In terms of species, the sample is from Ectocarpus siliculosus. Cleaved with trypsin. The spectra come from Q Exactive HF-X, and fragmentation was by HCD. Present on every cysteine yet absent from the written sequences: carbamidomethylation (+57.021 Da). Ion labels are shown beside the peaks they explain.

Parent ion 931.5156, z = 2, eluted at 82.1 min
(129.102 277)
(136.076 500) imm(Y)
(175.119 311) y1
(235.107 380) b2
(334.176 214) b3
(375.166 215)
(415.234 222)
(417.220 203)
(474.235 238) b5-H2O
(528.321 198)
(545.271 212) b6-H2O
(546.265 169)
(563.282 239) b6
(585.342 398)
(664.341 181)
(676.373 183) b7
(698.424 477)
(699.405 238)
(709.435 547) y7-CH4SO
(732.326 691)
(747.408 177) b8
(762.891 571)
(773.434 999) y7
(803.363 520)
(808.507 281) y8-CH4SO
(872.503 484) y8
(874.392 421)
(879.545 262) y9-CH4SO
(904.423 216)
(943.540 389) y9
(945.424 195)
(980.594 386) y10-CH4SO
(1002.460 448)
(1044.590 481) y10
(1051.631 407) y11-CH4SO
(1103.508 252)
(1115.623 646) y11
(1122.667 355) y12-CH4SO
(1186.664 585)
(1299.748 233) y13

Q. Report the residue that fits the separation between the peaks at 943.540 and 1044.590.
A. Subtraction gives 101.050, which matches the residue mass of threonine (T) (101.048).

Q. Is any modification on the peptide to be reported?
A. Yes, oxidation on M17.

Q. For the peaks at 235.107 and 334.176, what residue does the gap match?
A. The gap comes to 99.069. The residue that fits is valine (V), residue mass 99.068.

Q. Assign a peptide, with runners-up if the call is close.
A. YAVASALAATAVPALVM[Oxidation]AR
Probability: 99%
Probably mixed in: VAPFGLLPGPAAAGAAAEETGAAAGEEAGGGR (3+), giving b4 415.234, y5 417.220, y6 546.265, b6 585.342, b7 698.424, y8 732.326, y9 803.363, y12 1002.460, y13 1103.508